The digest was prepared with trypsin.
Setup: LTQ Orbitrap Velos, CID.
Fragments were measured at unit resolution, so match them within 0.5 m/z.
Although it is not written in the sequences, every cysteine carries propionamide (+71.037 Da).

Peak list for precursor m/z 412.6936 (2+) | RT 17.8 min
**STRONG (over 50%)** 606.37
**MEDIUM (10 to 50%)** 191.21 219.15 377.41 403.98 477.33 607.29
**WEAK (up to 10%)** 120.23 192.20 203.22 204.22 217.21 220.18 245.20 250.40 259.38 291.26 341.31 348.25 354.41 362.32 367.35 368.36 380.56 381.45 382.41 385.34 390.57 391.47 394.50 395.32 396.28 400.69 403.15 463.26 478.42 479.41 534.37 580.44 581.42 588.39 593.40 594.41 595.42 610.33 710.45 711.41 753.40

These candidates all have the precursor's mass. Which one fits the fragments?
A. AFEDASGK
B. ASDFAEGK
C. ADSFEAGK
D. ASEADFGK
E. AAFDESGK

Candidate A, AFEDASGK.

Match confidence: 99%
Peaks accounted for: y6 606.37, a2 191.21, b2 219.15, y6 isotope 607.29, y5 477.33, prec-H2O(2+) 403.98, y7(2+) 377.41, Imm-F 120.23, b3 348.25, y5 isotope 478.42, y6-H2O 588.39, y7 753.40, a6 593.40, y4 362.32, y3 291.26